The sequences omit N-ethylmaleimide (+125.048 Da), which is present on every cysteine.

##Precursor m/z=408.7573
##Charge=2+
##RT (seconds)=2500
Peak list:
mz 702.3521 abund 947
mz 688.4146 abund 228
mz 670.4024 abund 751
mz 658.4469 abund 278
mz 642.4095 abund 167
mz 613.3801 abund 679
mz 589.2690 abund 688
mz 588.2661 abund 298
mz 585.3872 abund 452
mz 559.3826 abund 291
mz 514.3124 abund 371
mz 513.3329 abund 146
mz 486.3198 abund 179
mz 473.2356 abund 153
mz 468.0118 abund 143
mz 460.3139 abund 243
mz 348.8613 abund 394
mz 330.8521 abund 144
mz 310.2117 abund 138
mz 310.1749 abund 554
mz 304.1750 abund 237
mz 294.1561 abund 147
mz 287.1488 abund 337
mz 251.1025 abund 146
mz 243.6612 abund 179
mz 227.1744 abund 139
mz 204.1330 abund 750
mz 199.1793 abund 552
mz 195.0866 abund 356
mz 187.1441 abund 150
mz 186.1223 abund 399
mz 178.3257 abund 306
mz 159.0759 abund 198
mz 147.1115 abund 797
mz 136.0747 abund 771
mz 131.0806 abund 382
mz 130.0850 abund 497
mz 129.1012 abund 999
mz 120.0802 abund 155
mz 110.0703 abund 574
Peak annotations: 147.1115 [y1 +K]; 204.1330 [y2 +G]; 513.3329 [y5 +PLV]; 304.1750 [b2 +FR]; 514.3124 [b4 +PL]; 613.3801 [b5 +V]; 670.4024 [b6 +G]; 129.1012 [y1-H2O]; 130.0850 [y1-NH3]; 186.1223 [y2-H2O]; 287.1488 [b2-NH3]; 585.3872 [a5]; 642.4095 [a6]; 310.2117 [int(PLV)]; 120.0802 [imm(F)]
Assignment: FRPLVGK
Match confidence: fairly high, 95%
Close rivals: none
Precursor error: -2.1 ppm; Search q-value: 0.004; Peptide ends: one end was not made by the enzyme

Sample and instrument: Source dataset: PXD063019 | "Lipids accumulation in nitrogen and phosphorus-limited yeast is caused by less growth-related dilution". The study's record names Yarrowia lipolytica and Rhodotorula toruloides. The study tests whether lipid accumulation in nitrogen- or phosphorus-limited oleaginous yeasts comes from higher lipid biosynthetic flux or from less dilution by growth, using 13C-glucose tracing and quantitative proteomics in Rhodotorula toruloides and Yarrowia lipolytica. These runs are label-free, absolute-quantification proteomics of R. toruloides lysate spiked with the UPS2 standard and fractionated by reverse-phase HPLC. The sample: strain: IFO0880; material: cells; method: label-free data-dependent acquisition, Orbitrap Fusion Lumos. The digesting enzyme was trypsin. The spectra were recorded with HCD fragmentation.